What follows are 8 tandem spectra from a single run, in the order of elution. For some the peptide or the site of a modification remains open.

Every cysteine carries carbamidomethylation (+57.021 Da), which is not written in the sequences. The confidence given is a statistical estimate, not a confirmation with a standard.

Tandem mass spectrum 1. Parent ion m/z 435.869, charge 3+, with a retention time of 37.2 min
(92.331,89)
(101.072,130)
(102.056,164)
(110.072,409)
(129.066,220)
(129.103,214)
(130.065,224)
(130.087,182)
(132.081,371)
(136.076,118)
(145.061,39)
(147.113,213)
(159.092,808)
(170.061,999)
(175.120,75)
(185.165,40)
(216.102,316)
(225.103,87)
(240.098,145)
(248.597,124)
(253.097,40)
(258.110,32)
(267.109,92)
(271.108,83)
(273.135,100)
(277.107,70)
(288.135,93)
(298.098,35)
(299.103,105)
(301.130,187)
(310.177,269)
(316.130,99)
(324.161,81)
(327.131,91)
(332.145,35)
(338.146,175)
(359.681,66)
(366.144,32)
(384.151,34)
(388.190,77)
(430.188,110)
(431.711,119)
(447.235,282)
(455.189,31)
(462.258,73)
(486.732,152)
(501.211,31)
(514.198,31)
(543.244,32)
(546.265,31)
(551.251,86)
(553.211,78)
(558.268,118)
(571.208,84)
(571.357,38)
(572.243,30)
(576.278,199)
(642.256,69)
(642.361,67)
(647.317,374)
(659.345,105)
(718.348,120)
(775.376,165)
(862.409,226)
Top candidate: WEQSGAAEHYK - near certain, 99%
Monoisotopic mass: 1304.5786 Da
Peak identities: 147.11 (y1+), 310.18 (y2+), 447.24 (y3+), 576.28 (y4+), 647.32 (y5+), 324.16 (y5++), 718.35 (y6+), 359.68 (y6++), 775.38 (y7+), 388.19 (y7++), 862.41 (y8+), 431.71 (y8++), 316.13 (b2+), 129.10 (y1-H2O+), 130.09 (y1-NH3+), 558.27 (y4-H2O+), 486.73 (y9-H2O++), 551.25 (y10-H2O++), 514.20 (b4-NH3+), 642.26 (b6-NH3+), 288.14 (a2+), 430.19 (p-NH3+++), 129.07 (int. GA), 145.06 (int. SG), 240.10 (int. EQ-H2O), 258.11 (int. EQ), 267.11 (int. EH), 273.14 (int. HY-CO), 301.13 (int. HY), 338.15 (int. AEH), 501.21 (int. AEHY), 101.07 (Q immonium), 102.06 (E immonium), 110.07 (H immonium), 136.08 (Y immonium), 159.09 (W immonium)

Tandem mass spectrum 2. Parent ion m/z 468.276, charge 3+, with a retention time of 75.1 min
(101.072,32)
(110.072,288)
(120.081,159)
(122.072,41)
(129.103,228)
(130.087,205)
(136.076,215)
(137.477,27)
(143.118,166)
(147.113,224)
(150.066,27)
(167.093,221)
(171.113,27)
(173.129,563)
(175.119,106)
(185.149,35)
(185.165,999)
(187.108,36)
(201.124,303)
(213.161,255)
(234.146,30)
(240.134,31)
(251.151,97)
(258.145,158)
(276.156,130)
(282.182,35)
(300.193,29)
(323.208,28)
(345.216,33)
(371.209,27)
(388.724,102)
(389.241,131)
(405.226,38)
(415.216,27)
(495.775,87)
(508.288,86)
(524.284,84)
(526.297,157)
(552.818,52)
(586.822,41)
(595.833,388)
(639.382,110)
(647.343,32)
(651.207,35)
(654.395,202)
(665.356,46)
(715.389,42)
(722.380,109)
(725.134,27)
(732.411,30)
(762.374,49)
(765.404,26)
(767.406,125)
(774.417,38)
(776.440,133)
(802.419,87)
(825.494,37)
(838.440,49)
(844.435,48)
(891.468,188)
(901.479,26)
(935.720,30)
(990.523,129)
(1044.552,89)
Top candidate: LVSLVDHLHLEK - near certain, 99%
Monoisotopic mass: 1401.7980 Da
Peak identities: 147.11 (y1+), 276.16 (y2+), 389.24 (y3+), 526.30 (y4+), 639.38 (y5+), 776.44 (y6+), 388.72 (y6++), 891.47 (y7+), 990.52 (y8+), 495.78 (y8++), 595.83 (y10++), 213.16 (b2+), 300.19 (b3+), 129.10 (y1-H2O+), 130.09 (y1-NH3+), 258.15 (y2-H2O+), 508.29 (y4-H2O+), 586.82 (y10-H2O++), 282.18 (b3-H2O+), 185.17 (a2+), 173.13 (int. SL-CO), 187.11 (int. VS), 201.12 (int. SL), 251.15 (int. HL), 110.07 (H immonium)

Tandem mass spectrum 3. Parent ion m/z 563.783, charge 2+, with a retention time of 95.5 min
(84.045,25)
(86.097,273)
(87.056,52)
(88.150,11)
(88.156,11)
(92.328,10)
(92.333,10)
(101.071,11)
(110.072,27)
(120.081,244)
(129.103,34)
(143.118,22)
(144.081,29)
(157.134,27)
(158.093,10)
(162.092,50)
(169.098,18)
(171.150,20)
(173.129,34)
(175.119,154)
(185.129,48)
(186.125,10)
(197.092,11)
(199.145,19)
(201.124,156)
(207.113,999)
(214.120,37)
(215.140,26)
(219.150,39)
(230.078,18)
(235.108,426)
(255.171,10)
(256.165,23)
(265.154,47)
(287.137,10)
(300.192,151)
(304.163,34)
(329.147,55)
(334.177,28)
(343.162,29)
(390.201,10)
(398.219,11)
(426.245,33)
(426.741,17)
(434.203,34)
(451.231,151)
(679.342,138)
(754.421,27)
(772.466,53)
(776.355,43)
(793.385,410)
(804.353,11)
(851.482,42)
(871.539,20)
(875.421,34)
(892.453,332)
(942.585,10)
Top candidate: FSVKM[+15.9949]VEDR - likely, 65%
Peak identities: 175.12 (y1+), 793.39 (y6+), 892.45 (y7+), 235.11 (b2+), 334.18 (b3+), 158.09 (y1-NH3+), 207.11 (a2+), 84.05 (E-H2O immonium), 120.08 (F immonium)

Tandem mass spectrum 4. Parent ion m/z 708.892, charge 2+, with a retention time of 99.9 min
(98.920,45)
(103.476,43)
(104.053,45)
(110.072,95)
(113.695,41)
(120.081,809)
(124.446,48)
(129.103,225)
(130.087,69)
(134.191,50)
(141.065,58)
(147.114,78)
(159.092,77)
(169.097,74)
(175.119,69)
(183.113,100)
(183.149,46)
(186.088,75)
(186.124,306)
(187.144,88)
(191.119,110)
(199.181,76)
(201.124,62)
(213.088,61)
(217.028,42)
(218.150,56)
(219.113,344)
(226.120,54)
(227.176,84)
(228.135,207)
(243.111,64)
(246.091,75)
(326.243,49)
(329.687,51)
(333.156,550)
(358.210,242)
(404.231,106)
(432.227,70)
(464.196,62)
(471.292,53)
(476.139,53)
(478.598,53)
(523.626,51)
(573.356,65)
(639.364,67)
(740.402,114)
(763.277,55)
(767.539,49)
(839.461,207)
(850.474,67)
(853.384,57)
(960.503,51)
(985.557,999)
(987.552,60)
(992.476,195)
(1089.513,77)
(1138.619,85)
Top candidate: FANVPDSILLEAK - near certain, 99%
Monoisotopic mass: 1415.7660 Da
Peak identities: 147.11 (y1+), 218.15 (y2+), 573.36 (y5+), 985.56 (y9+), 219.11 (b2+), 333.16 (b3+), 432.23 (b4+), 129.10 (y1-H2O+), 130.09 (y1-NH3+), 201.12 (y2-NH3+), 191.12 (a2+), 404.23 (a4+), 186.09 (int. AN), 199.18 (int. IL-CO), 213.09 (int. PD), 227.18 (int. IL), 120.08 (F immonium)

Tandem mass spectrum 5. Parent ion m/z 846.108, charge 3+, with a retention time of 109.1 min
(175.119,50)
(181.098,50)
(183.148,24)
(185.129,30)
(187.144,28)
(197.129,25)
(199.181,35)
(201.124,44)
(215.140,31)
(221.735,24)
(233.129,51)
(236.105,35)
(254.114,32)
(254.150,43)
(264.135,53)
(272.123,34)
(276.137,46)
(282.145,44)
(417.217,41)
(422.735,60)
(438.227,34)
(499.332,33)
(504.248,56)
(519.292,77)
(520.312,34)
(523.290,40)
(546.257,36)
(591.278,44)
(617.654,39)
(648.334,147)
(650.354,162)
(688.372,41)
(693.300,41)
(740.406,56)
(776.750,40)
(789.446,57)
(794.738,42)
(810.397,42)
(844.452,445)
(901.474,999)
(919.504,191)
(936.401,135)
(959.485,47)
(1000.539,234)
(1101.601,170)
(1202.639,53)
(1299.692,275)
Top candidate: LASFSLSPSSPYPTTVGPVESSGLR - very likely, 90%
Monoisotopic mass: 2535.2857 Da
Peak identities: 175.12 (y1+), 519.29 (y5+), 648.33 (y6+), 844.45 (y8+), 422.74 (y8++), 901.47 (y9+), 1000.54 (y10+), 1101.60 (y11+), 1202.64 (y12+), 1299.69 (y13+), 650.35 (y13++), 959.49 (y19++), 185.13 (b2+), 254.15 (b3-H2O+), 688.37 (b7-H2O+), 197.13 (int. PV), 201.12 (int. SL), 254.11 (int. SPS-H2O), 272.12 (int. SPS)

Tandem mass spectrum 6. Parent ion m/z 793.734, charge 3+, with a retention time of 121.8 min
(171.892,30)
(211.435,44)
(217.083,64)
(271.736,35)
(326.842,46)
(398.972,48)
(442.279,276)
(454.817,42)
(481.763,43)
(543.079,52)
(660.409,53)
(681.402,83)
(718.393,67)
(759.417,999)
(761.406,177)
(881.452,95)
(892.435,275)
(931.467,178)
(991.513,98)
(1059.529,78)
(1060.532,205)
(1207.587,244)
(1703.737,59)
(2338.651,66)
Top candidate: RQSLFEMVSELQGDPGYPLGR - very likely, 90%
Monoisotopic mass: 2378.1689 Da
Peak identities: 442.28 (y4+), 759.42 (y7+), 931.47 (y9+), 1059.53 (y10+), 761.41 (b6+), 892.44 (b7+), 991.51 (b8+), 1207.59 (b10+), 1060.53 (b9-H2O+), 217.08 (int. SE)

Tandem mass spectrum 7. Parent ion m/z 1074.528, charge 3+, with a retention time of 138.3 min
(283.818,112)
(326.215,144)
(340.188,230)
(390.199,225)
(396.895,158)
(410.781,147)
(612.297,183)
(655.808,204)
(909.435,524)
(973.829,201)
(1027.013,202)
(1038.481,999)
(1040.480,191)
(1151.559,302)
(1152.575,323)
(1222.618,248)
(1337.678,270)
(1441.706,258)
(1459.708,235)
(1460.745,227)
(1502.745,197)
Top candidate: WFEVVHMSQTTISPLENAIETMSTVNEK - toss-up, 60%
Peak identities: 390.20 (y3+), 909.44 (y8+), 1038.48 (y9+), 1151.56 (y10+), 1459.71 (b12+), 1441.71 (b12-H2O+), 340.19 (int. PLE)

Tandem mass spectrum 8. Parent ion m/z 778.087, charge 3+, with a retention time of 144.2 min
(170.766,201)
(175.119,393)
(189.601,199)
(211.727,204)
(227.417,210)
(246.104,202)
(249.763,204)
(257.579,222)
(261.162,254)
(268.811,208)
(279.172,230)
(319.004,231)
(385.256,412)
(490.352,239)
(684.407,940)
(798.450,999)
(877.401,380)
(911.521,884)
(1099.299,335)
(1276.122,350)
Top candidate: LFLEQFSIPSCVLNGELPLR - very likely, 90%
Monoisotopic mass: 2331.2297 Da
Peak identities: 175.12 (y1+), 385.26 (y3+), 684.41 (y6+), 798.45 (y7+), 911.52 (y8+), 261.16 (b2+)

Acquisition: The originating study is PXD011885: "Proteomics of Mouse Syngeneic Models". The sample was prepared from Mus musculus. Recorded for this sample: strain: EL4; tumor type: T cell lymphoma; extract: membrane-enriched fraction. Proteins were cut into peptides with trypsin. How were the spectra acquired? On Q Exactive, using HCD.